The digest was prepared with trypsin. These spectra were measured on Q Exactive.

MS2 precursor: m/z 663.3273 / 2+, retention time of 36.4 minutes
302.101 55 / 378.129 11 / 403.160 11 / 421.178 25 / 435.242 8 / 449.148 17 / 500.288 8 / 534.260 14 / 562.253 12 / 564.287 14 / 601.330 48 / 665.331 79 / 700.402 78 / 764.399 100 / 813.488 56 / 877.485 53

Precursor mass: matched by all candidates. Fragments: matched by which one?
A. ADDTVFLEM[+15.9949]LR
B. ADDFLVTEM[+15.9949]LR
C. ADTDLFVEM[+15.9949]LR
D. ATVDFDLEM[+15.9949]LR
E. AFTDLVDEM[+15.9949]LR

Answer: B
The b and y ions that match come to 3 for A, 7 for B, 2 for C, 3 for D and 2 for E.

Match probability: 99%
Assignments: 435.242 y(3), 564.287 y(4), 665.331 y(5), 764.399 y(6), 877.485 y(7), 302.101 b(3), 562.253 b(5), 500.288 y(4)-CH4SO, 601.330 y(5)-CH4SO, 700.402 y(6)-CH4SO, 813.488 y(7)-CH4SO, 534.260 a(5), 378.129 int DDF